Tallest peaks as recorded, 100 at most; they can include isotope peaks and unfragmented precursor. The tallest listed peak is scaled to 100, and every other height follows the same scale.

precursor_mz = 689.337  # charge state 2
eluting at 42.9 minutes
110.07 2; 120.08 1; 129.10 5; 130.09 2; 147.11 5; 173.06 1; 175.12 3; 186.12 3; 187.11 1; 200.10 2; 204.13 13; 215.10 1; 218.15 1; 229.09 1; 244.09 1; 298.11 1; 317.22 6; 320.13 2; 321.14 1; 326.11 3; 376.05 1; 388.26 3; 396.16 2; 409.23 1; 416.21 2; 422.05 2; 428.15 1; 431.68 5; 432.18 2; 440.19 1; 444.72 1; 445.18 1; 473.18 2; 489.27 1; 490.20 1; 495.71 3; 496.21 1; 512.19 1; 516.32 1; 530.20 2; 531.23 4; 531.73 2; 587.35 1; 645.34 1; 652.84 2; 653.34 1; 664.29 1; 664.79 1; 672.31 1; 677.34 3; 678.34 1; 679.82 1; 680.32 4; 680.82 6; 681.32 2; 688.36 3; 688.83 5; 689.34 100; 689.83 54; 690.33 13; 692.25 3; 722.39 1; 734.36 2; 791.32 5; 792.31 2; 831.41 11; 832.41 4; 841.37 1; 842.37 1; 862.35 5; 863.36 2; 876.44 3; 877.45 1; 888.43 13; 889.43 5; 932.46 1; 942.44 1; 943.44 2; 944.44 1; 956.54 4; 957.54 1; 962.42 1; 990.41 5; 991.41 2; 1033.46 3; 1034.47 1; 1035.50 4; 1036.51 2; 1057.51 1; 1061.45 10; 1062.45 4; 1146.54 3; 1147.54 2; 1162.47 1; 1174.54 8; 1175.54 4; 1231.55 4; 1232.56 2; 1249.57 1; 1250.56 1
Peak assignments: 689.34 precursor 2+ | 689.83 precursor 2+ M+1 | 690.33 precursor 2+ M+2 | 204.13 y_2 | 1061.45 b_9 | 1174.54 b_10 | 680.82 precursor-NH3 2+ | 317.22 y_3 | 862.35 b_7 | 990.41 b_8 | 791.32 b_6 | 147.11 y_1 | 431.68 b_7 2+ | 129.10 y_1-H2O | 1062.45 b_9 M+1 | 531.23 b_9 2+ | 1175.54 b_10 M+1 | 680.32 precursor-H2O 2+ | 1231.55 b_11 | 388.26 y_4 | 495.71 b_8 2+ | 1146.54 a_10 | 692.25 b_5 | 1033.46 a_9 | 186.12 y_2-H2O | 1232.56 b_11 M+1 | 681.32 precursor-NH3 2+ M+1 | 200.10 AQ internal | 130.09 y_1-NH3 | 396.16 b_6 2+ | 432.18 b_7 2+ M+1 | 792.31 b_6 M+1 | 863.36 b_7 M+1 | 531.73 b_9 2+ M+1 | 1147.54 a_10 M+1 | 587.35 y_6 | 496.21 b_8 2+ M+1 | 962.42 a_8 | 516.32 y_5 | 1034.47 a_9 M+1 | 187.11 y_2-NH3
Best candidate: RQC(mmts)EEVAQALGK (99%)
Chemical formula: C55H96N18O19S2; Theoretical neutral mass: 1376.6541 Da; Matched intensity: 71%; Backbone bonds with an ion: 7 of 11; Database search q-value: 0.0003; Organism: Rattus norvegicus; Observed mass: 1376.659 Da

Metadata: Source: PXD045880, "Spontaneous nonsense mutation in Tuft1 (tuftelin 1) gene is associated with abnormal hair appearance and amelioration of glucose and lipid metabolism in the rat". The sample derives from Rattus norvegicus. The sample: strain: BXH6 recombinant inbred; material: liver; genotype: wild type. Enzyme: trypsin. Recorded with HCD fragmentation (instrument: Orbitrap Exploris 480).